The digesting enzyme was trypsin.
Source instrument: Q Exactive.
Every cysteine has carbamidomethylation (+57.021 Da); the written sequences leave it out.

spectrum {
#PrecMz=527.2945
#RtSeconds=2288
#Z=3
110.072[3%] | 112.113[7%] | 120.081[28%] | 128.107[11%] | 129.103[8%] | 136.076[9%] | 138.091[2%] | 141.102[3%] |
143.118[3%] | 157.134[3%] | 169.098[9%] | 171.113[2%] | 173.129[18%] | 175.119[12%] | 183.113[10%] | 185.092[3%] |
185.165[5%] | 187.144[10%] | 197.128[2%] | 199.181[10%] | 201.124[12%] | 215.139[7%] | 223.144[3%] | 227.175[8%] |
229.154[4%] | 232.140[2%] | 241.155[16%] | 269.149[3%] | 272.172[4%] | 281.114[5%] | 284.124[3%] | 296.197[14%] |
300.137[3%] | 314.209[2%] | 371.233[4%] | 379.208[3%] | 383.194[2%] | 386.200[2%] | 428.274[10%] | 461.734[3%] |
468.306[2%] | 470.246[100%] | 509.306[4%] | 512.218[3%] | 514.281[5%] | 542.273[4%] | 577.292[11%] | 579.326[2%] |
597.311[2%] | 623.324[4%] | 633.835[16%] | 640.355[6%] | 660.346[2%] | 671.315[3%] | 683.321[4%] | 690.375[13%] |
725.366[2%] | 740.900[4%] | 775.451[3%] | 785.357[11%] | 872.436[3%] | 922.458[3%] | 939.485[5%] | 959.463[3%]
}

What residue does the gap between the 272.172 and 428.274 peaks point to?
Peak-to-peak difference 156.102; matches arginine (R), residue mass 156.101.

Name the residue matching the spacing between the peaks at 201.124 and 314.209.
Subtraction gives 113.085, which matches the residue mass of leucine or isoleucine (L/I) (113.084).

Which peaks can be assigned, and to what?
175.119 → y1+ +R
272.172 → y2+ +P
428.274 → y3+ +R
640.355 → y5+ +PD
386.200 → y6++ +M
939.485 → y8+ +PA
470.246 → y8++
577.292 → y10++ +VD
633.835 → y11++ +L
690.375 → y12++ +L
740.900 → y13++ +T
201.124 → b2+ +VT
314.209 → b3+ +L
623.324 → y5-NH3+
922.458 → y8-NH3+
461.734 → y8-NH3++
183.113 → b2-H2O+
296.197 → b3-H2O+
173.129 → a2+
141.102 → internal-PA-CO
169.098 → internal-PA
187.144 → internal-TL-CO
197.128 → internal-TL-H2O
199.181 → internal-LL-CO
215.139 → internal-TL
227.175 → internal-LL
284.124 → internal-DPA
300.137 → internal-PAM
383.194 → internal-VDPA
512.218 → internal-PAMPD

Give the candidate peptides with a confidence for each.
VTLLVDPAMPDRPR
Confidence: 0.99

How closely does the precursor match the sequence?
A theoretical m/z of 527.2923 puts the error at +4.1 ppm.

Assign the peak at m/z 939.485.
What appears at m/z 939.485 is y8+, namely the last 8 residues (PAMPDRPR), charge 1+.